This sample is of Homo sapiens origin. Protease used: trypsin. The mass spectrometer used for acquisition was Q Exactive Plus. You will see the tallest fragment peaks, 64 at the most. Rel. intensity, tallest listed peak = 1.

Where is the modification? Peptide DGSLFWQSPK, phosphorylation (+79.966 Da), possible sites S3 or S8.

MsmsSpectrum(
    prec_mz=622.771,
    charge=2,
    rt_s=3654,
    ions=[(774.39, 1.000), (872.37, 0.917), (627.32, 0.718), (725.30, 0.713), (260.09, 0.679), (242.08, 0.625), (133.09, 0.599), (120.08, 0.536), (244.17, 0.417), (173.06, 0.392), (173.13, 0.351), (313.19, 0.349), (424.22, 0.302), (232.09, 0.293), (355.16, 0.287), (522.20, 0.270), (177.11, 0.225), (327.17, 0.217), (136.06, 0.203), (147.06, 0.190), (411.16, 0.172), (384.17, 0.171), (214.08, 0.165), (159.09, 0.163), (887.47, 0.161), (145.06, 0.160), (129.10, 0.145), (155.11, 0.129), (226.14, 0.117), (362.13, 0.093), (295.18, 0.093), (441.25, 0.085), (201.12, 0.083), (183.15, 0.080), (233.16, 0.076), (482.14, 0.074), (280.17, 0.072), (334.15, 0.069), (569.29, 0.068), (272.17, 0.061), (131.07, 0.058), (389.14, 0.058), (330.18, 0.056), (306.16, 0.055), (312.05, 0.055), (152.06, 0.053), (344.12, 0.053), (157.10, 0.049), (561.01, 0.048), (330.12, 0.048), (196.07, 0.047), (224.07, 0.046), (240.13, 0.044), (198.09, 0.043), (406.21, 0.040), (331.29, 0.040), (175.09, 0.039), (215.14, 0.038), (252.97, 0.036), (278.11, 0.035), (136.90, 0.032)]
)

Agreement with b3+ at 260.09, y5+ at 725.30 and y6+ at 872.37 is found for S8 but not for S3. The modification resides on S8; written in full, DGSLFWQS(ph)PK.

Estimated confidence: very high
Peak assignments:
120.08: imm. F
129.10: y1-H2O+
145.06: a2+
159.09: imm. W
173.06: b2+
173.13: SL-CO internal
201.12: SL internal
232.09: a3+
242.08: b3-H2O+
244.17: y2+
260.09: b3+
306.16: FW-CO internal
313.19: y3-H3PO4+
334.15: FW internal
355.16: b4-H2O+
411.16: y3+
441.25: y4-H3PO4+
482.14: WQS(ph) internal
522.20: y4-NH3+
627.32: y5-H3PO4+
725.30: y5+
774.39: y6-H3PO4+
872.37: y6+